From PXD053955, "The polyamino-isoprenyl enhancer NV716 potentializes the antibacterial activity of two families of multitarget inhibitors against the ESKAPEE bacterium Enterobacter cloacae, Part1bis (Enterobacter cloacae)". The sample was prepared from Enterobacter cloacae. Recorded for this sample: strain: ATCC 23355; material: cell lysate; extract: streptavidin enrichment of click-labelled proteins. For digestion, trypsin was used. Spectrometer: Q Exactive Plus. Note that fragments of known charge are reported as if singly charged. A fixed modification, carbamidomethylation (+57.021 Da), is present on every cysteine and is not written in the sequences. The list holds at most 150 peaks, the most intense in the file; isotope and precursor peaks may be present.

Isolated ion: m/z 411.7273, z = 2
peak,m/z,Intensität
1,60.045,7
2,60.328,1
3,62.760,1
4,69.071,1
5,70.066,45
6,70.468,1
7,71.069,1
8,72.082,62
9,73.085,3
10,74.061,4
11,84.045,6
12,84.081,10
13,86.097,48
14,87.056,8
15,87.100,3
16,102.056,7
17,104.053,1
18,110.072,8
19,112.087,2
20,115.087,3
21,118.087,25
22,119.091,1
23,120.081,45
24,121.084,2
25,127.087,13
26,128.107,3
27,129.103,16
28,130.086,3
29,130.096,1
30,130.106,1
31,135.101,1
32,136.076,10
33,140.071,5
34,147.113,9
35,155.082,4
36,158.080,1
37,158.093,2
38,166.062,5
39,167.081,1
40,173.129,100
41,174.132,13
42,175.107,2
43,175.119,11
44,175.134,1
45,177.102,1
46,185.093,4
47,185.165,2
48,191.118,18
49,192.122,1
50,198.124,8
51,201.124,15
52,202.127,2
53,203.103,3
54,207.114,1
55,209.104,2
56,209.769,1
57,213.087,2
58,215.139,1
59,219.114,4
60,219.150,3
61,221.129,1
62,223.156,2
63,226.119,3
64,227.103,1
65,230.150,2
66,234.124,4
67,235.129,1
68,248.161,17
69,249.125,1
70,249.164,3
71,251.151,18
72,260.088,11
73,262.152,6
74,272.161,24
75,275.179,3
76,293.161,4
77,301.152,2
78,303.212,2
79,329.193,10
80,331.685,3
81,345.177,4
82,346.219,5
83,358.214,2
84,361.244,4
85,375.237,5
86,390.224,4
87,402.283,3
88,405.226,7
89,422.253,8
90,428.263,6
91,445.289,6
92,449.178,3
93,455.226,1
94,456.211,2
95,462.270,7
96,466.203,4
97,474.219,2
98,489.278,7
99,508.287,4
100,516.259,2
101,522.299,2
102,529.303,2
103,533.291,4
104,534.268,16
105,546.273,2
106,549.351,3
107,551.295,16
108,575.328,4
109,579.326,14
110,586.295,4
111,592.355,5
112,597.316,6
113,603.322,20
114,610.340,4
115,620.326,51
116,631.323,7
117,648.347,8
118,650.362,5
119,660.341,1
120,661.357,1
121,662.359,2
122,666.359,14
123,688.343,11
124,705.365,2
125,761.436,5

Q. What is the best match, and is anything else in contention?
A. LHK(carb)EPGV
Confidence: probable

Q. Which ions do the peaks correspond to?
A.
118.087 y1
175.107 y2
272.161 y3
251.151 b2
422.253 b3
551.295 b4
648.347 b5
705.365 b6
405.226 b3-NH3
533.291 b4-H2O
534.268 b4-NH3
631.323 b5-NH3
688.343 b6-NH3
223.156 a2
455.226 int. K(carb)EPG
70.066 immonium P
72.082 immonium V
84.045 immonium E-H2O
86.097 immonium L/I
102.056 immonium E
110.072 immonium H
71.069 immonium P isotope
73.085 immonium V isotope
87.100 immonium L/I isotope
119.091 y1 isotope

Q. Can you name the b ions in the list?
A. b2, b3, b4, b5 and b6.

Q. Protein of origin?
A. Maltose/maltodextrin import ATP-binding protein MalK (malK, A0ABD0BT51), residues 363 to 369; it is shared, with other genes numbering 3.

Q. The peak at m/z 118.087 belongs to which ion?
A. The annotation at m/z 118.087 is y1, which stands for the last residue (V), charge 1+.